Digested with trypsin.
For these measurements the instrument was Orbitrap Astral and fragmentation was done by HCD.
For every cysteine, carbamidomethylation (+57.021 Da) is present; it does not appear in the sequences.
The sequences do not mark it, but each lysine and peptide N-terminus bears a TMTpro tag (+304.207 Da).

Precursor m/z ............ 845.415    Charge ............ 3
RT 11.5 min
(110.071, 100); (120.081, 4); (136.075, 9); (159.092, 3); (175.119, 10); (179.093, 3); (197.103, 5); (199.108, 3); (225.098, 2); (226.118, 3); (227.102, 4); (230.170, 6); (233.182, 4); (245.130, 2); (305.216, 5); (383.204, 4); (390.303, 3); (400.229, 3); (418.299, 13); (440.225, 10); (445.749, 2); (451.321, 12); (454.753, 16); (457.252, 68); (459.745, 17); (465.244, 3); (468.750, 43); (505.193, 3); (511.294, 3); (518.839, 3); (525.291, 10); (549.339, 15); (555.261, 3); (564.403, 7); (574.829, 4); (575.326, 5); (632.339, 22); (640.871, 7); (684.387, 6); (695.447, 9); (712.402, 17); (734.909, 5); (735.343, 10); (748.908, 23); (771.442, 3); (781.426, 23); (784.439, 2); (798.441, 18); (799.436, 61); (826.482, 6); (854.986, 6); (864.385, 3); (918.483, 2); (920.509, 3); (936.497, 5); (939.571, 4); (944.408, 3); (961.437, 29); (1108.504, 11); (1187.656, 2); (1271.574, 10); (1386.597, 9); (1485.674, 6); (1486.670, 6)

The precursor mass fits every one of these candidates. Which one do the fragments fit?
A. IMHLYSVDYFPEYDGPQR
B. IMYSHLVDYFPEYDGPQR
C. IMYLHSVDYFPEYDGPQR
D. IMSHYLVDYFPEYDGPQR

IMYSHLVDYFPEYDGPQR (B). Matching b and y ions: 15 for A, 19 for B, 16 for C and 17 for D.

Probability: 99%
Matched peaks:
175.119	y(1)+ +R
400.229	y(3)+ +PQ
457.252	y(4)+ +G
735.343	y(6)+ +YD
864.385	y(7)+ +E
961.437	y(8)+ +P
1108.504	y(9)+ +F
1271.574	y(10)+ +Y
1386.597	y(11)+ +D
1485.674	y(12)+ +V
418.299	b(1)+ +I
549.339	b(2)+ +M
712.402	b(3)+ +Y
799.436	b(4)+ +S
936.497	b(5)+ +H
468.750	b(5)++
525.291	b(6)++ +L
574.829	b(7)++ +V
632.339	b(8)++ +D
383.204	y(3)-NH3+
440.225	y(4)-NH3+
944.408	y(8)-NH3+
781.426	b(4)-H2O+
918.483	b(5)-H2O+
459.745	b(5)-H2O++
390.303	a(1)+
771.442	a(4)+
197.103	internal-SH-CO
199.108	internal-PE-CO
225.098	internal-SH
226.118	internal-PQ
227.102	internal-PE
245.130	internal-FP
465.244	internal-HLVD
505.193	internal-PEYD
110.071	immonium H
120.081	immonium F
136.075	immonium Y
305.216	tag ion
575.326	b(7)++ iso1
1486.670	y(12)+ iso1